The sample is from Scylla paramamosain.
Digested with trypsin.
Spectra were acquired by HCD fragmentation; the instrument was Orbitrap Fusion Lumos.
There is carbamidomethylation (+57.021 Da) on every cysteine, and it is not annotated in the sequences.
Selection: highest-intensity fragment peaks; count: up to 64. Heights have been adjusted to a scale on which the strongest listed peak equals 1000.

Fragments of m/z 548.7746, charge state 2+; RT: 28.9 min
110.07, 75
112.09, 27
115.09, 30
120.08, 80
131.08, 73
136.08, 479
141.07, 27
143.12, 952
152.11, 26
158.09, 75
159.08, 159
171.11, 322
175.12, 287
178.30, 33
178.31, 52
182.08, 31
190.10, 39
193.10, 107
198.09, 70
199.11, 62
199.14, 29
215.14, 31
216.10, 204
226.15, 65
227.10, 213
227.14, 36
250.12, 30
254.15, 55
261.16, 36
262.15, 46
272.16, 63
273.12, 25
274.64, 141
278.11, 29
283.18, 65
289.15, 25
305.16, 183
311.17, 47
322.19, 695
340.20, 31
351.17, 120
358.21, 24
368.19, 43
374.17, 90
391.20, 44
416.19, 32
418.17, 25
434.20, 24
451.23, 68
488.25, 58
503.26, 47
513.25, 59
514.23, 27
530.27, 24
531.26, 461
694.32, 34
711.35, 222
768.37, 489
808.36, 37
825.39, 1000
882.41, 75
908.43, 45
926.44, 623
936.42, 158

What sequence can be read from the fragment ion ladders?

The precursor at m/z 548.7746 with charge 2+ has a neutral mass of 1095.535 Da.

Here is the y series, read from the C-terminus and starting from water plus a proton (19.018):
y1 175.12: +156.10 = R
y2 322.19: +147.07 = F
y3 451.23: +129.04 = E
y5 711.35: +260.12 = a gap that could be L/I + M(+15.99), or P + Y
y6 768.37: +57.02 = G
y7 825.39: +57.02 = G
y8 926.44: +101.05 = T
From the end of the y ladder to the whole peptide (MH+): 170.10 = a gap that could be A + V, or G + L/I

b ladder from the N-terminus, baseline proton = 1.007:
b2 171.11: +170.10 = a gap that could be A + V, or G + L/I
b3 272.16: +101.05 = T

That gives [gap 170.10]TGG[gap 260.12]EFR; these steps do not settle the rest.

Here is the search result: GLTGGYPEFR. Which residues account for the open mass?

170.10: GL, 170.106 by calculation
260.12: YP, 260.116 by calculation
Its calculated mass is 1095.535 Da, and the precursor gives 1095.535.

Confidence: 99%
Peaks accounted for: 112.09 [imm R-NH3] | 120.08 [imm F] | 131.08 [int TG-CO] | 136.08 [imm Y] | 141.07 [int TG-H2O] | 143.12 [a2] | 158.09 [y1-NH3] | 159.08 [int TG] | 171.11 [b2] | 175.12 [y1] | 198.09 [int TGG-H2O] | 199.11 [int PE-CO] | 215.14 [int LT] | 216.10 [int TGG] | 227.10 [int PE] | 254.15 [b3-H2O] | 272.16 [b3] | 278.11 [int GGY] | 305.16 [y2-NH3] | 311.17 [b4-H2O] | 322.19 [y2] | 368.19 [b5-H2O] | 374.17 [int PEF] | 434.20 [y3-NH3] | 451.23 [y3] | 530.27 [y4-H2O] | 531.26 [b6-H2O] | 694.32 [y5-NH3] | 711.35 [y5] | 768.37 [y6] | 808.36 [y7-NH3] | 825.39 [y7] | 908.43 [y8-H2O] | 926.44 [y8]